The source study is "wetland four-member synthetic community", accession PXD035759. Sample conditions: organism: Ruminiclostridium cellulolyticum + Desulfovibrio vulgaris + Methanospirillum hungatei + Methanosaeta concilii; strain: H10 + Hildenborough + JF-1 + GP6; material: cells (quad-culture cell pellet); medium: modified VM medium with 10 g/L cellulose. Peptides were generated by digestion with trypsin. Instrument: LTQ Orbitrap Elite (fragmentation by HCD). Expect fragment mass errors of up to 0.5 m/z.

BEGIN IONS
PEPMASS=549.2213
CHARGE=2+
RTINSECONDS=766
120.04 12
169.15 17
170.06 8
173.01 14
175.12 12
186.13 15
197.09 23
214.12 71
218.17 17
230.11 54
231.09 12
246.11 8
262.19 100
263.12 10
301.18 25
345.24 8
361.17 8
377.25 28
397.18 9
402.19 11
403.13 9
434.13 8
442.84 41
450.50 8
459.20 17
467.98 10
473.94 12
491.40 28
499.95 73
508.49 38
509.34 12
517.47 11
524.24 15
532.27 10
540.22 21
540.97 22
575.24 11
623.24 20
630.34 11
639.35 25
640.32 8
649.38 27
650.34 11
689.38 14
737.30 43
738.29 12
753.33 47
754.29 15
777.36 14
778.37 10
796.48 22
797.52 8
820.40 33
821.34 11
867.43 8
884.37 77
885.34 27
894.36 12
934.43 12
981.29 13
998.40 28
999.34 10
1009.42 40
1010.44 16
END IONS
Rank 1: VNMNDM(ox)DSR
Reliability: uncertain, 55%
Competing matches: VNM(ox)NDMDSR, uncertain, 45%
From protein: Uncharacterized protein (Ccel_0254, B8I561); Residues: 328-336; Taxon: Ruminiclostridium cellulolyticum
Explained peaks (first sequence): 175.12 is y1+, 262.19 is y2+, 377.25 is y3+, 524.24 is y4+, 639.35 is y5+, 753.33 is y6+, 884.37 is y7+, 442.84 is y7++, 998.40 is y8+, 499.95 is y8++, 214.12 is b2+, 345.24 is b3+, 459.20 is b4+, 197.09 is b2-NH3+, 186.13 is a2+, 540.22 is precursor-H2O++, 640.32 is y5+ 13C, 754.29 is y6+ 13C, 885.34 is y7+ 13C, 999.34 is y8+ 13C